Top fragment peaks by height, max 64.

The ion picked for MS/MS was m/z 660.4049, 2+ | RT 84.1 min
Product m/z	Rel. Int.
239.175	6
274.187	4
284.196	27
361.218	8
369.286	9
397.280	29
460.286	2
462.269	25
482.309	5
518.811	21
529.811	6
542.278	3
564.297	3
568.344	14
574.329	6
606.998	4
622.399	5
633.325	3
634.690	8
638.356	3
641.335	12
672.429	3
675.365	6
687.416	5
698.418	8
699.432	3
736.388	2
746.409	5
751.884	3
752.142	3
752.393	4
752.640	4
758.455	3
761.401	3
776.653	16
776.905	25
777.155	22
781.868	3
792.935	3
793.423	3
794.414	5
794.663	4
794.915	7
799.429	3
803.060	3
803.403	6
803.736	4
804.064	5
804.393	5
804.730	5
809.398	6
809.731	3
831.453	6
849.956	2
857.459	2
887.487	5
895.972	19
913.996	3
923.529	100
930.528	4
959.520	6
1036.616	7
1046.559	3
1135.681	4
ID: AIVLPQPEALLR (90%)
Molecular formula: C61H106N16O16 | Calculated mass: 1318.7973 Da | Precursor mass error: -1.5 ppm | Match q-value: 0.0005
Peak identities:
b3	284.196
a4	369.286
b4	397.280
y8(2+)	462.269
y9(2+)	518.811
y10(2+)	568.344
y6	698.418
b8-NH3	831.453
y8	923.529
y9	1036.616
y10	1135.681

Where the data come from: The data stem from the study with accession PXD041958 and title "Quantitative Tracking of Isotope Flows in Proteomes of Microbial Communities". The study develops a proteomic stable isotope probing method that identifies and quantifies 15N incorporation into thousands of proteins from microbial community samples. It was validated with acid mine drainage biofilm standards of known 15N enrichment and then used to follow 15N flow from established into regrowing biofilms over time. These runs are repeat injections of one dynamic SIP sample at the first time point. Chemoautotrophic acid mine drainage biofilms grown in laboratory bioreactors with (15NH4)2SO4 as nitrogen source; whole-cell protein extract digested and analysed by LC-MS/MS on an LTQ Orbitrap Velos with Orbitrap MS2. Sample details: organism: acid mine drainage microbial community; material: biofilm; time: time point 0; setting: laboratory bioreactor, 40 °C, aerobic. Digestion: trypsin. Mass spectrometer: LTQ Orbitrap Velos. Fragmentation method: CID.